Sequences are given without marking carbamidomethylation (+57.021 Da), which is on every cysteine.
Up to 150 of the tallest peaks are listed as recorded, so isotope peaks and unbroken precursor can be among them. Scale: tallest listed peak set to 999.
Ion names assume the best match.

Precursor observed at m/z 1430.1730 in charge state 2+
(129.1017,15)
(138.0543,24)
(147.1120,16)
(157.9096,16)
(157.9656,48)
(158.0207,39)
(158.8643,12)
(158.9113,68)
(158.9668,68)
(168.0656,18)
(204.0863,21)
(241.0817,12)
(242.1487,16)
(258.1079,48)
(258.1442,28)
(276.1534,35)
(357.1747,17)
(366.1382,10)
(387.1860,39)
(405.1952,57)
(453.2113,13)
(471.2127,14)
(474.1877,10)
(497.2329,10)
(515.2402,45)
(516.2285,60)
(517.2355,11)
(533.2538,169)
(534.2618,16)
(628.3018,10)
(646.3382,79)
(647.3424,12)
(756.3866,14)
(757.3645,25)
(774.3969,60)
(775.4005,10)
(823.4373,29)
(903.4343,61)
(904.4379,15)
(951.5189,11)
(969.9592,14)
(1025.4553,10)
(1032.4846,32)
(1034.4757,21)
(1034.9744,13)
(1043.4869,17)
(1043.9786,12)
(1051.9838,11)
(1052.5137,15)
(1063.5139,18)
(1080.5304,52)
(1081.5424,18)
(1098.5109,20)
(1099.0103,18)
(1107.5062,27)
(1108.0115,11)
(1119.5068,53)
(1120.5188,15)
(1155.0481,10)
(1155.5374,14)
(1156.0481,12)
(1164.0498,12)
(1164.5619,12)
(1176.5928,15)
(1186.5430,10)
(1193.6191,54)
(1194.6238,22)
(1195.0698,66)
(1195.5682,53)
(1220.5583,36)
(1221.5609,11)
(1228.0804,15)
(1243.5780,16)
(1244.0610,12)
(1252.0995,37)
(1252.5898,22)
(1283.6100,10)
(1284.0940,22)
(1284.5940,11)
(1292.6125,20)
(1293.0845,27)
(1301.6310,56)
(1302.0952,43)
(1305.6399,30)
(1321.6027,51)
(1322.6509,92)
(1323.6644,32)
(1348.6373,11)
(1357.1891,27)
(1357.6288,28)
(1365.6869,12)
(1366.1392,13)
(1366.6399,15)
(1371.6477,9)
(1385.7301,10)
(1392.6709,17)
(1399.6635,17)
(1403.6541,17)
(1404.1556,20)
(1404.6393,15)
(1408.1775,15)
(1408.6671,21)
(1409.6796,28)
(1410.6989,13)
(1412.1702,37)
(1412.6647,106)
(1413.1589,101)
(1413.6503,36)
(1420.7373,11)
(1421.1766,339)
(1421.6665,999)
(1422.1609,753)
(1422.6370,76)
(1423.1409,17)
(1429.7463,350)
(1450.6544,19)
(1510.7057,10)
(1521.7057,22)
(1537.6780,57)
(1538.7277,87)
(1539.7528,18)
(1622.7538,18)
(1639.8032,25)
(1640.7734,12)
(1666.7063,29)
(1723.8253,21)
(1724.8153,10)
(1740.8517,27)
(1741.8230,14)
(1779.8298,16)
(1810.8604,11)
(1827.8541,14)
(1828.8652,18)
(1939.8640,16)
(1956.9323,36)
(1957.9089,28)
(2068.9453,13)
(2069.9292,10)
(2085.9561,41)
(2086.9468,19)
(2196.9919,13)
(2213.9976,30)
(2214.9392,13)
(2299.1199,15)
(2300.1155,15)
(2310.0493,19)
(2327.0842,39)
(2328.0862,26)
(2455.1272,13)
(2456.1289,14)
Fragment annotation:
* 1421.6665 = p-NH3^2+
* 1422.1609 = p-NH3^2+ 13C
* 1421.1766 = p-H2O^2+
* 533.2538 = y4
* 1322.6509 = b11
* 1538.7277 = b13
* 646.3382 = y5
* 1195.0698 = y20^2+
* 903.4343 = y7
* 774.3969 = y6
* 516.2285 = y4-NH3
* 1537.6780 = y13
* 405.1952 = y3
* 1301.6310 = y22^2+
* 1193.6191 = b10
* 1119.5068 = y9
* 1195.5682 = y20^2+ 13C
* 1080.5304 = b9
* 1321.6027 = y11
* 258.1079 = b2
* 515.2402 = y4-H2O
* 2085.9561 = b18
* 2327.0842 = b20
* 387.1860 = y3-H2O
* 1252.0995 = y21^2+
* 1956.9323 = b17
* 1220.5583 = y10
* 276.1534 = y2
* 1323.6644 = b11 13C
* 1032.4846 = y8
* 2213.9976 = b19
* 1305.6399 = b11-NH3
* 1666.7063 = y14
* 823.4373 = b7
* 258.1442 = y2-H2O
* 1357.6288 = y23-NH3^2+
* 1409.6796 = b12
* 1293.0845 = y22-NH3^2+
* 1107.5062 = b19^2+
* 1740.8517 = b15
* 2328.0862 = b20 13C
* 757.3645 = y6-NH3
* 1639.8032 = b14
* 1284.0940 = b22-NH3^2+
* 1521.7057 = b13-NH3
* 1194.6238 = b10 13C
* 1034.4757 = b18-H2O^2+
* 1723.8253 = b15-NH3
* 1292.6125 = b22^2+
* 1098.5109 = b19-H2O^2+
* 2086.9468 = b18 13C
* 2310.0493 = b20-NH3
* 1450.6544 = y12
* 1063.5139 = b9-NH3
* 1828.8652 = b16 13C
* 1081.5424 = b9 13C
* 1099.0103 = b19-H2O^2+ 13C
* 1622.7538 = b14-NH3
* 1043.4869 = b18^2+
* 1392.6709 = b12-NH3
* 357.1747 = b3
* 1779.8298 = y15
* 534.2618 = y4 13C
* 1243.5780 = y21-NH3^2+
* 147.1120 = y1
* 1939.8640 = b17-NH3
* 242.1487 = int(QI)
* 129.1017 = y1-H2O
* 1228.0804 = b21^2+
* 1120.5188 = y9 13C
* 1176.5928 = b10-NH3
* 904.4379 = y7 13C
* 1366.6399 = y23^2+ 13C
* 1827.8541 = b16
* 969.9592 = b17-H2O^2+
* 471.2127 = b4
* 2456.1289 = b21 13C
* 756.3866 = y6-H2O
* 2196.9919 = b19-NH3
* 1366.1392 = y23^2+
* 2068.9453 = b18-NH3
* 2455.1272 = b21
* 1034.9744 = b18-H2O^2+ 13C
* 453.2113 = b4-H2O
* 1164.0498 = b20^2+
* 241.0817 = b2-NH3
* 647.3424 = y5 13C
* 517.2355 = y4-NH3 13C
* 1221.5609 = y10 13C
* 1810.8604 = b16-NH3
* 1108.0115 = b19^2+ 13C
* 1284.5940 = b22-NH3^2+ 13C
* 1155.0481 = b20-H2O^2+
* 1283.6100 = b22-H2O^2+
* 1724.8153 = b15-NH3 13C
* 775.4005 = y6 13C
* 1186.5430 = y20-NH3^2+
Top hit: QEVNPVRQEIESETTSEEQIQEEK
Estimated probability: 0.99
PTMs: none
Precursor error: -3.6 ppm
Explained intensity: 75%
Bonds covered: 20 of 23
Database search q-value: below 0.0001
Protein match: Versican core protein (VCAN, P13611)
Location: 2101-2124
Species: Homo sapiens
Residues whose order the peaks leave open: P5-R7, Q8-E9

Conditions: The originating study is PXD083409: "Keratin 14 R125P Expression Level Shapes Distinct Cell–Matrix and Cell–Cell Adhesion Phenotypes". Sample species: Homo sapiens. Sample conditions: material: integrin adhesion complexes from keratinocytes; time: 72 h culture; extract: DTBP-crosslinked integrin adhesion complex isolation, in-gel trypsin digestion. Proteolysis was carried out with trypsin. The instrument used was Q Exactive HF.